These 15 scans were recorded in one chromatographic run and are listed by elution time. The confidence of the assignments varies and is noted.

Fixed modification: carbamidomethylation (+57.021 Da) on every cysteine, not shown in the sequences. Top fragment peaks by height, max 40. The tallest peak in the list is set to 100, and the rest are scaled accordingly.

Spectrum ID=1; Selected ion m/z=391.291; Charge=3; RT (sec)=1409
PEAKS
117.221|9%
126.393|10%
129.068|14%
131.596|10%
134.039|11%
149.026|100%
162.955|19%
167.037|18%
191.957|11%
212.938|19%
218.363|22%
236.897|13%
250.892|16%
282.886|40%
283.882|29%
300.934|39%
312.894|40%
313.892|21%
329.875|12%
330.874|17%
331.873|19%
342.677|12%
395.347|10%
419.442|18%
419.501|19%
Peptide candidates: unknown

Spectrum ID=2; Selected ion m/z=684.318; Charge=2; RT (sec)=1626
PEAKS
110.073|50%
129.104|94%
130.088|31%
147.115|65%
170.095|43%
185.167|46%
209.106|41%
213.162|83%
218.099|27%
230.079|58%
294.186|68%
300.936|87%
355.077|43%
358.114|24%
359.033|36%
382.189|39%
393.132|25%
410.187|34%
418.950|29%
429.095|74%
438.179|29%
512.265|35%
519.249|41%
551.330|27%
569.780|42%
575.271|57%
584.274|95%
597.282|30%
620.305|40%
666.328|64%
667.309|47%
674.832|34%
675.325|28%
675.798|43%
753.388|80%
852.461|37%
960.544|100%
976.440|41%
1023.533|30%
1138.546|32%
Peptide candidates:
  NDDGNVSDKEFK (highly likely)
Monoisotopic mass: 1366.6001 Da
Backbone bonds with an ion: 7 of 11
Taxon: Brochothrix thermosphacta
Order not shown by the fragments: N1-D2, G4-N5, S7-D8, K9-E10
Ion assignments: 129.104: y1-H2O, 130.088: y1-NH3, 147.115: y1, 230.079: b2, 294.186: y2, 512.265: y9++, 551.330: y4, 569.780: y10++, 675.798: prec-NH3++, 753.388: y6, 852.461: y7, 1023.533: y9, 1138.546: y10

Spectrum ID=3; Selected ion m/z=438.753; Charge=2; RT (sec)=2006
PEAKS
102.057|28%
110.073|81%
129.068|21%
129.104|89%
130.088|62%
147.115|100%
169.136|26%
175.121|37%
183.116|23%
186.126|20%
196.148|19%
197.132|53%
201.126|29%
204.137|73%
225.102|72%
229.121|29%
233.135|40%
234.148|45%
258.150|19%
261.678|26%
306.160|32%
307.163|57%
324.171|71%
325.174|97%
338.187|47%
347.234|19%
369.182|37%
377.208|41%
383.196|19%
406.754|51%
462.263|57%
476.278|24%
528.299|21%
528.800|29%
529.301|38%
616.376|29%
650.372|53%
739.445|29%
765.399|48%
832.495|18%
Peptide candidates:
  M[+15.9949]IEQIVK (less likely)
Ion assignments: 130.088: y1-NH3, 147.115: y1, 233.135: a2, 616.376: y5

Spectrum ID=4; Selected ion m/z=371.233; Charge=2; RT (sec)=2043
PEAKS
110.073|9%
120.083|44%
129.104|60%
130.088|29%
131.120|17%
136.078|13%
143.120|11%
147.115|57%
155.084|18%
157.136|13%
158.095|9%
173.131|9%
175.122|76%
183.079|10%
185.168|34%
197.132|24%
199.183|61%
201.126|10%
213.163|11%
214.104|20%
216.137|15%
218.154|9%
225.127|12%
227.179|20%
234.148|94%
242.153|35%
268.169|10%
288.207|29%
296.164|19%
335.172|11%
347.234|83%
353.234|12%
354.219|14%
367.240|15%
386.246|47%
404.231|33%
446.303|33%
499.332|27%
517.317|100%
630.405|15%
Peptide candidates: no reliable match

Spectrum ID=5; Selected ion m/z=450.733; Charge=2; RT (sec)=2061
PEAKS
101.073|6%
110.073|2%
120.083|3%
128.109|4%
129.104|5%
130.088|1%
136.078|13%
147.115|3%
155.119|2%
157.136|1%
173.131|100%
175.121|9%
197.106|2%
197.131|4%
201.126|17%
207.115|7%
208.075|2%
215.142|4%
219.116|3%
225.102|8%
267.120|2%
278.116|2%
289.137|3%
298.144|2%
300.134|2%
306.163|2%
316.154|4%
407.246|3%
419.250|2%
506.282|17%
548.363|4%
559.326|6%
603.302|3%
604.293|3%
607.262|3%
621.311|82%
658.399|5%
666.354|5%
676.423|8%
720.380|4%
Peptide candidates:
  AYYNLEK (less likely)
Ion assignments: 130.088: y1-NH3, 136.078: immonium Y, 147.115: y1, 207.115: a2, 666.354: y5

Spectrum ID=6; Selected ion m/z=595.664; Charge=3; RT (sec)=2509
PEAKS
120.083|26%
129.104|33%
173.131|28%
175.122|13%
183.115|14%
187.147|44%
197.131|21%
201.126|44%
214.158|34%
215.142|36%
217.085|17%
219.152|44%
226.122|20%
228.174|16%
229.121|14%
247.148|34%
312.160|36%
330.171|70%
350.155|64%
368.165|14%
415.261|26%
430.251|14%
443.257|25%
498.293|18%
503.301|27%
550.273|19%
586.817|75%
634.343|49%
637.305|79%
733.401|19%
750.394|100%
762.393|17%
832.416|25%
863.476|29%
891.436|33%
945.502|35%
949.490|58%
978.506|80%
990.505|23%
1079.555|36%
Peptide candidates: unknown

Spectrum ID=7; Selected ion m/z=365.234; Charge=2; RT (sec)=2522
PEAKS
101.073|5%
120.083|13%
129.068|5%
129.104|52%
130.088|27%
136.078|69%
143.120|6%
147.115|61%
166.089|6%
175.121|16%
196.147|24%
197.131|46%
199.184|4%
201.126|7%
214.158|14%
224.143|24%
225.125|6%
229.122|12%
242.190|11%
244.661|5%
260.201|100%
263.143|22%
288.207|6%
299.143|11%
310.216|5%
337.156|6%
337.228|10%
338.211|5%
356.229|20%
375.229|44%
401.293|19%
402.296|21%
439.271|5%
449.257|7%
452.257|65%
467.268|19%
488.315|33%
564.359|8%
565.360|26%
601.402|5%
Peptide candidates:
  GAILLDK (less likely)
  GALLIDK (less likely)
  GLADIIK (less likely)
Ion assignments (top candidate): 101.073: a2, 129.068: b2, 129.104: y1-H2O, 130.088: y1-NH3, 147.115: y1, 214.158: a3, 224.143: b3-H2O, 244.661: y4++, 337.228: b4-H2O, 356.229: prec-H2O++, 375.229: y3, 488.315: y4, 601.402: y5

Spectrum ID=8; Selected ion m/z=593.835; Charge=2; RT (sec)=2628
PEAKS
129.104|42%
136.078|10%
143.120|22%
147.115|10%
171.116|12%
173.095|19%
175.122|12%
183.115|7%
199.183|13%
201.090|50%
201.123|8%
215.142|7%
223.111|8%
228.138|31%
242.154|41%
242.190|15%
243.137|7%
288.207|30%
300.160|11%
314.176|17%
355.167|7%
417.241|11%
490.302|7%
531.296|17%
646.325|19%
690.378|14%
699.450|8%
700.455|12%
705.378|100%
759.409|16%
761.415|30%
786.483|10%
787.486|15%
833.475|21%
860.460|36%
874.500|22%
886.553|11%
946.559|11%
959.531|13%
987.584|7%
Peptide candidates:
  AGVVTIDGADIR (almost certain)
Monoisotopic mass: 1185.6354 Da
Backbone bonds with an ion: 7 of 11
Taxon: Brochothrix thermosphacta
Order not shown by the fragments: A1-V3, G8-D10
Ion assignments: 175.122: y1, 228.138: b3, 288.207: y2, 300.160: internal-ADI, 531.296: y5, 646.325: y6, 759.409: y7, 860.460: y8, 959.531: y9
Probably mixed in: AEILAAETEIK (2+), giving 147.115: y1, 201.090: b2, 314.176: b3, 690.378: y6, 761.415: y7, 874.500: y8, 987.584: y9

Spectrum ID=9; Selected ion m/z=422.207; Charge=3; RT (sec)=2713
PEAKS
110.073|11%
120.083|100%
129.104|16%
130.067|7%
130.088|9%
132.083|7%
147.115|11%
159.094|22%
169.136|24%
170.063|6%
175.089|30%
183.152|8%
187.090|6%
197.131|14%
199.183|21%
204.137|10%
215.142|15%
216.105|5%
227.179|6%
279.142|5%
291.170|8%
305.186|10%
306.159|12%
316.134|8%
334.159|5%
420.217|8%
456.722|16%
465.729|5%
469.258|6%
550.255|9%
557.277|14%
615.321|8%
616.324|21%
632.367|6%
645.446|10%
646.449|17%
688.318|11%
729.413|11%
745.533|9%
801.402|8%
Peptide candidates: no reliable match

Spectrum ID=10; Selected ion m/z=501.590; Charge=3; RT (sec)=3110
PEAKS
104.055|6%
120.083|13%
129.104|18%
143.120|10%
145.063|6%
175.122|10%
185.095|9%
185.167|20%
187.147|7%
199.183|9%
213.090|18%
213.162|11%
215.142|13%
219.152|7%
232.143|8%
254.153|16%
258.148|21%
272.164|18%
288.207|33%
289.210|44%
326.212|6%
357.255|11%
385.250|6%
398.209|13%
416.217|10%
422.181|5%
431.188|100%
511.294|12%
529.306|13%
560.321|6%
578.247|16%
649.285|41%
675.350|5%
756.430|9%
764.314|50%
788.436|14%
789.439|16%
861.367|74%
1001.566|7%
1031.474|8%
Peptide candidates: no peptide assigned

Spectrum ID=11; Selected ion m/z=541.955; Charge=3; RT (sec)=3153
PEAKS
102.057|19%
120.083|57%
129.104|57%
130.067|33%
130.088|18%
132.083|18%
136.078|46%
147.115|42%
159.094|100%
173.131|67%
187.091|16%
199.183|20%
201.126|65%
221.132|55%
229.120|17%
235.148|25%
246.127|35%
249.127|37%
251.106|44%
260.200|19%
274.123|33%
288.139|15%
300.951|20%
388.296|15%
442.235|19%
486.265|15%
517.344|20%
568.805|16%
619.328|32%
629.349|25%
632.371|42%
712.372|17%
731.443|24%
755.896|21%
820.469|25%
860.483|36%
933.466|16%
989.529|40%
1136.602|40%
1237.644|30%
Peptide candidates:
  LSWTFEEVDEKLK (almost certain)
Monoisotopic mass: 1622.8192 Da
Backbone bonds with an ion: 12 of 12
Taxon: Brochothrix thermosphacta
Order not shown by the fragments: none
Ion assignments: 102.057: immonium E, 120.083: immonium F, 129.104: y1-H2O, 130.088: y1-NH3, 147.115: y1, 159.094: immonium W, 173.131: a2, 201.126: b2, 221.132: internal-TF-CO, 229.120: internal-EV, 246.127: internal-SW-CO, 249.127: internal-TF, 260.200: y2, 274.123: internal-SW, 288.139: internal-WT, 388.296: y3, 486.265: y8-H2O++, 517.344: y4, 568.805: y9++, 619.328: y10++, 632.371: y5, 712.372: y11++, 731.443: y6, 755.896: y12++, 860.483: y7, 989.529: y8, 1136.602: y9, 1237.644: y10

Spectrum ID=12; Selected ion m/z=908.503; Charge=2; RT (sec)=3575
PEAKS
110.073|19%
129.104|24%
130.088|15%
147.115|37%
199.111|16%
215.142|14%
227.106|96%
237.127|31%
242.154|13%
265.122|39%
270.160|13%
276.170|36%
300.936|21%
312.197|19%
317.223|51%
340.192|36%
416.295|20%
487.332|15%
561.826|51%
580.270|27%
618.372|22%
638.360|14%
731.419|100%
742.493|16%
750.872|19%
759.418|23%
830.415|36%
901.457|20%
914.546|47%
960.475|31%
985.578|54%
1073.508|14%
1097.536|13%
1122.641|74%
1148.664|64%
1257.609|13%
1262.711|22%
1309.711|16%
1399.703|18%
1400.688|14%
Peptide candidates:
  NEIPVVYSGDIAAAVGLK (more likely than not)
Ion assignments: 129.104: y1-H2O, 130.088: y1-NH3, 147.115: y1, 317.223: y3, 416.295: y4, 487.332: y5, 742.493: y8, 914.546: y10

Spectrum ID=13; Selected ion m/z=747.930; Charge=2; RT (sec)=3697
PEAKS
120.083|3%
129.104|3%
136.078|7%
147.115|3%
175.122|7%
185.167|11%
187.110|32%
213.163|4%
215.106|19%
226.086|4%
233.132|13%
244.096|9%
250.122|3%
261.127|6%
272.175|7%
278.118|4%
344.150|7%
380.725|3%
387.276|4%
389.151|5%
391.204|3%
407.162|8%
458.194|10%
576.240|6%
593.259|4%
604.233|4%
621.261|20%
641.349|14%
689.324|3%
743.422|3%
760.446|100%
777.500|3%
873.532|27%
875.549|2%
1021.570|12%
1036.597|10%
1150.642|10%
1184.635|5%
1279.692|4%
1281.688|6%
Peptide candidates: unidentified

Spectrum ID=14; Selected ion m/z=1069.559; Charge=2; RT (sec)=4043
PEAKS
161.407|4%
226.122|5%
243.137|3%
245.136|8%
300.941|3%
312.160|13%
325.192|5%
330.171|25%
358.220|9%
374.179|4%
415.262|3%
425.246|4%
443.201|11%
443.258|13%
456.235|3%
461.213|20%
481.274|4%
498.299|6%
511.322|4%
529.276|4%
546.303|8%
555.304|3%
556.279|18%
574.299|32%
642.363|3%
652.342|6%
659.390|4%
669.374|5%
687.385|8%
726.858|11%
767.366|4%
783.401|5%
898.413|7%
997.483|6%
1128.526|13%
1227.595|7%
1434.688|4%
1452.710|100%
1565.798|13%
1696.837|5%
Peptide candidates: none found

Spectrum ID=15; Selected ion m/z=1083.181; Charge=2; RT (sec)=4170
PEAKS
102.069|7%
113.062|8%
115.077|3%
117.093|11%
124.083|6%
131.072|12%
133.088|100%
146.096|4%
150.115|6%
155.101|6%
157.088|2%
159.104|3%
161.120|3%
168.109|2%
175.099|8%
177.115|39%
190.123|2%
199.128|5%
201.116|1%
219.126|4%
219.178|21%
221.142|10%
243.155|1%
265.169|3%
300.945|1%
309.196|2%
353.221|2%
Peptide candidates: unidentified

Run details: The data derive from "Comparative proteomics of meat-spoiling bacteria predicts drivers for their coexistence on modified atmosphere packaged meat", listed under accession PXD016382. Sample conditions: material: bacterial cells; medium: meat simulation medium; time: exponential growth phase. Protein cleavage by trypsin. Instrument: Q Exactive HF-X (fragmentation by HCD).